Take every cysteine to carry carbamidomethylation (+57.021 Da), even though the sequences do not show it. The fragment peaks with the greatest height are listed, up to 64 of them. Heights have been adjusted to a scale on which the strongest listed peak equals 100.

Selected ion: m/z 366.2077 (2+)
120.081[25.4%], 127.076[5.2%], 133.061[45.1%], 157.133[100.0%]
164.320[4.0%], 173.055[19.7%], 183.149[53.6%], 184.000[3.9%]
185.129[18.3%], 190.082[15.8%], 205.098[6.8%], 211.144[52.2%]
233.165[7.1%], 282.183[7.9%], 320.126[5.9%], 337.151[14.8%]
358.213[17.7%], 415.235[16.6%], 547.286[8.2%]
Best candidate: AIPLFGN 0.99
Modified residues: none; Formula: C35H54N8O9; Calculated mass: 730.4014 Da; Mass error: -0.7 ppm; Intensity explained: 95%; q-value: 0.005; Source protein: Aldo-keto reductase family 7 member A3 (AKR7A3, O95154); Position in protein: 78-84; Species: Homo sapiens; Specificity: one end was not made by the enzyme
Assignments:
120.081[25.4%] <imm F>, 127.076[5.2%] <?>, 133.061[45.1%] <y(1)>, 157.133[100.0%] <a(2)>
164.320[4.0%] <?>, 173.055[19.7%] <y(2)-NH3>, 183.149[53.6%] <internal-IP-CO>, 184.000[3.9%] <?>
185.129[18.3%] <b(2)>, 190.082[15.8%] <y(2)>, 205.098[6.8%] <internal-FG>, 211.144[52.2%] <internal-IP>
233.165[7.1%] <?>, 282.183[7.9%] <b(3)>, 320.126[5.9%] <y(3)-NH3>, 337.151[14.8%] <y(3)>
358.213[17.7%] <internal-PLF>, 415.235[16.6%] <internal-PLFG>, 547.286[8.2%] <y(5)>

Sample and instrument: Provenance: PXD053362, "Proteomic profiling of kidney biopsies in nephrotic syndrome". The sample comes from Homo sapiens. Conditions of this sample: material: laser-microdissected kidney biopsy tissue (FFPE); clinical group: idiopathic nephrotic syndrome. Cleaved with trypsin. Spectra from Orbitrap Exploris 480, fragmentation method HCD.